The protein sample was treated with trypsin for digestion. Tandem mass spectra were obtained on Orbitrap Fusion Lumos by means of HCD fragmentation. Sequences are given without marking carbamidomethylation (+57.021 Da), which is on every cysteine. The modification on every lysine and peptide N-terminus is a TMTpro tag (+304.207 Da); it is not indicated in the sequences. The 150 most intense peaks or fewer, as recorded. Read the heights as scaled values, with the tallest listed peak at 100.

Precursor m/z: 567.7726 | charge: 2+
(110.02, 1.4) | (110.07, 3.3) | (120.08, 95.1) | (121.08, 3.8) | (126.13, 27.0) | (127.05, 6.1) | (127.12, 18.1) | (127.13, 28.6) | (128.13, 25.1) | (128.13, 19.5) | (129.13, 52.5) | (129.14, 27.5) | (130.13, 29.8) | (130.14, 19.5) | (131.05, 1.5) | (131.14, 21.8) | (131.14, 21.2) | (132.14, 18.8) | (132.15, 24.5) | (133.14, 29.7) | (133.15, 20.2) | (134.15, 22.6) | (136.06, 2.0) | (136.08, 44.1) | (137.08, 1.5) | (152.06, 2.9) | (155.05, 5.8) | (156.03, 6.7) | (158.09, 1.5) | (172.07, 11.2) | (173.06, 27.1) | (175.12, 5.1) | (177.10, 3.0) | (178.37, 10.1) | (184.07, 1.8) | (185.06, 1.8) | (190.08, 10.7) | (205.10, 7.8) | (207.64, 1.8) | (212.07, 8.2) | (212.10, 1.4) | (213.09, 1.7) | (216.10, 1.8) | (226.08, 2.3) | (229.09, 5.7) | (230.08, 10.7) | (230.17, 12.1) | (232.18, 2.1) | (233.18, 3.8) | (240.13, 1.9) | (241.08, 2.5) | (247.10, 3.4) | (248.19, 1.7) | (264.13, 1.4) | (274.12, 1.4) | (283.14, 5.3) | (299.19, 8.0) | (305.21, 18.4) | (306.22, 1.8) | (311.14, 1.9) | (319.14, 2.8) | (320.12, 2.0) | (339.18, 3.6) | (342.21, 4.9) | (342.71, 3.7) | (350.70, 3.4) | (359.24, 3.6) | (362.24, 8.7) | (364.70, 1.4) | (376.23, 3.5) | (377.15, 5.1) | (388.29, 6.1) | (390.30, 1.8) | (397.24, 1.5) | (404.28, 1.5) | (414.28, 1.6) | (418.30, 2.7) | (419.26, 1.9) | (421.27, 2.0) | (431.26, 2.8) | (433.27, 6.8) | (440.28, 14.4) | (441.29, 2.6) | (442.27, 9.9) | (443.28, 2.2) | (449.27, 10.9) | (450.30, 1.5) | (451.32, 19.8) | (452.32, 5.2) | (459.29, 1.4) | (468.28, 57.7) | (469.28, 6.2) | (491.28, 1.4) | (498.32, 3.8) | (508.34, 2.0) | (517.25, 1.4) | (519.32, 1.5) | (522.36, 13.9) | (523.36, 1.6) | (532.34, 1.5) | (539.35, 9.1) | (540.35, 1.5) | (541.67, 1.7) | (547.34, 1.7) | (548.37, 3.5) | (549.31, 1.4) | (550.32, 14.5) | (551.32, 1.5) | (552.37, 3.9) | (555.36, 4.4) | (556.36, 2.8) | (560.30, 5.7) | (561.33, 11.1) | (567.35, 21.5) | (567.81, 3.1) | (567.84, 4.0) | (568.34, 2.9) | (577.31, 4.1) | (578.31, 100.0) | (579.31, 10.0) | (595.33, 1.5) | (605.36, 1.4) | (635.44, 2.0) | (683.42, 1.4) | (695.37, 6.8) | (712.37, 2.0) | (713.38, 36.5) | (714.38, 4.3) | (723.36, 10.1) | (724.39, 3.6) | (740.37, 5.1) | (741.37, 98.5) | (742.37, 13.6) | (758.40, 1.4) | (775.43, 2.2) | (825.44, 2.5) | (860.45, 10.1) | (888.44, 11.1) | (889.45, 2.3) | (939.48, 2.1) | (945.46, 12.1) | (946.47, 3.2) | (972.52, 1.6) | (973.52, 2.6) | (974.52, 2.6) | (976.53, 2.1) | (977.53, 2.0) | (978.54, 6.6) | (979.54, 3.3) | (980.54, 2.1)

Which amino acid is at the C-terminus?
Residue: glycine (G).

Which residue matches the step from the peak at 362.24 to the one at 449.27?
Difference 87.03, in line with serine (S) (residue mass 87.03).

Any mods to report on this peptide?
No, nothing to report.

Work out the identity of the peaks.
mz,ion
190.08,y2 +NG
247.10,y3 +G
362.24,b1 +G
449.27,b2 +S
578.31,b3 +E
741.37,b4 +Y
888.44,b5 +F
945.46,b6 +G
172.07,y2-H2O
173.06,y2-NH3
229.09,y3-H2O
230.08,y3-NH3
377.15,y4-NH3
431.26,b2-H2O
560.30,b3-H2O
723.36,b4-H2O
421.27,a2
550.32,a3
713.38,a4
860.45,a5
177.10,FG-CO internal
205.10,FG internal
283.14,YF-CO internal
311.14,YF internal
319.14,FGN internal
120.08,imm F
136.08,imm Y
305.21,intact tag
126.13,tag reporter
127.12,tag reporter
127.13,tag reporter
128.13,tag reporter
128.13,tag reporter
129.13,tag reporter
129.14,tag reporter
130.13,tag reporter
130.14,tag reporter
131.14,tag reporter
131.14,tag reporter
132.14,tag reporter
132.15,tag reporter
133.14,tag reporter
133.15,tag reporter
134.15,tag reporter
121.08,imm F isotope
137.08,imm Y isotope
306.22,intact tag isotope
551.32,a3 isotope
579.31,b3 isotope
714.38,a4 isotope
742.37,b4 isotope
889.45,b5 isotope
946.47,b6 isotope

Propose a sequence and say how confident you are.
GSEYFGNG (98%)

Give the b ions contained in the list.
b1, b2, b3, b4, b5 and b6.

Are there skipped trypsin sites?
None were missed.

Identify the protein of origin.
Pancreatic alpha-amylase 2a5 (Amy2a5, P00688), residues 256 to 263 (not unique: other genes encoding it, 1).